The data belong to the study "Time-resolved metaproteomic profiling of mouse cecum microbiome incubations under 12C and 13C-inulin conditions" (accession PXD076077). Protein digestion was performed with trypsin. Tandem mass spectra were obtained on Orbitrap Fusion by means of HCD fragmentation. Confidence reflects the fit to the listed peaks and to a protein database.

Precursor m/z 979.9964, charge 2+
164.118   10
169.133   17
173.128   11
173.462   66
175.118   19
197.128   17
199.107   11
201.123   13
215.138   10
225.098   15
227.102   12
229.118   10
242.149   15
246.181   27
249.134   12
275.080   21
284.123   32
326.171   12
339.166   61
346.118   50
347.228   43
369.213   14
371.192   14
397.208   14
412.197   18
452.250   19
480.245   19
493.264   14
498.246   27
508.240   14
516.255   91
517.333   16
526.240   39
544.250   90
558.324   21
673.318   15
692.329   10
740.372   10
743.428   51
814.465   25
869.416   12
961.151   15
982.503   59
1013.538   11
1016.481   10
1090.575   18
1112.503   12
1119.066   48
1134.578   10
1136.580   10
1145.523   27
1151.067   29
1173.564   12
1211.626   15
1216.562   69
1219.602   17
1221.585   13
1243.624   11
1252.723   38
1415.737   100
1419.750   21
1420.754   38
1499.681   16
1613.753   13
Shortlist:
#1 VGYSHPVEFEAPEGITVK | 99%
Calculated monoisotopic mass: 1957.9785 Da | Matched intensity: 44% | Backbone bonds with an ion: 10 of 17 | Neutral mass: 1957.978 Da
Labelled peaks: 246.181 y2, 284.123 PEG internal, 326.171 PVE internal, 347.228 y3, 397.208 PEGI internal, 516.255 a5, 517.333 y5, 526.240 b5-H2O, 544.250 b5, 673.318 PVEFEA internal, 740.372 b7, 743.428 y7, 814.465 y8, 869.416 b8, 1016.481 b9, 1090.575 y10, 1145.523 b10, 1216.562 b11, 1415.737 y13, 1499.681 b14